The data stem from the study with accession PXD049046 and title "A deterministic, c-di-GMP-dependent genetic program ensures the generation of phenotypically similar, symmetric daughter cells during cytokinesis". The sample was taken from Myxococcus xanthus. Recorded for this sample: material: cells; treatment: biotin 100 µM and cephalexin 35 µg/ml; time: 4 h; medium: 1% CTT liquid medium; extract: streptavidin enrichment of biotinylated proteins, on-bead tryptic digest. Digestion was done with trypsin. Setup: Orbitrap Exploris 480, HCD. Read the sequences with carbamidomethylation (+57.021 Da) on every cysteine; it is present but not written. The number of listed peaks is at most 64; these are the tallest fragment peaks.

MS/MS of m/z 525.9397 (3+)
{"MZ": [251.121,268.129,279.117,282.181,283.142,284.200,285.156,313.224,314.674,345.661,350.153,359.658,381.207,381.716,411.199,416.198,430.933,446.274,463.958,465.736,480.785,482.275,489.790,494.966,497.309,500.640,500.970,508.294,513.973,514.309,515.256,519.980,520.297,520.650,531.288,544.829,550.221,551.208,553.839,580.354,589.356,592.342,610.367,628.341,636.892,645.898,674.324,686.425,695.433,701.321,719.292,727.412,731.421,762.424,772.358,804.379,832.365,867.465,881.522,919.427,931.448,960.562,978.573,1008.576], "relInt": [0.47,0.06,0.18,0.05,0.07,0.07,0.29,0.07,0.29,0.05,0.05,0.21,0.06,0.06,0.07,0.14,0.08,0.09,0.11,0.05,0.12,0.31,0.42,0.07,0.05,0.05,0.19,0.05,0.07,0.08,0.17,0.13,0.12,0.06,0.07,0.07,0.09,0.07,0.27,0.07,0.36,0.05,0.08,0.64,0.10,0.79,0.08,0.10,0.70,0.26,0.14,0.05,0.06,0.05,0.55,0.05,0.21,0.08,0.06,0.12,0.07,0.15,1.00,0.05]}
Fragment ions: y5 at 531.288 | y6 at 628.341 | y6++ at 314.674 | y7 at 727.412 | y10 at 1008.576 | b5-H2O at 550.221 | b5-NH3 at 551.208 | b7-NH3 at 719.292 | b7-H2O++ at 359.658 | b8-H2O++ at 416.198 | b9-NH3 at 931.448 | b9-H2O++ at 465.736
Peptide call: QAACHPALVPGQQAK
Estimated confidence: 90%
Theoretical neutral mass: 1574.7987 Da; Error: -0.9 ppm; Share of listed intensity explained: 17%; Backbone bonds with an ion: 4 of 14; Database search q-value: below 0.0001; Measured neutral mass: 1574.797 Da; Residues whose order the peaks leave open: Q1-H5, P6-L8, G11-K15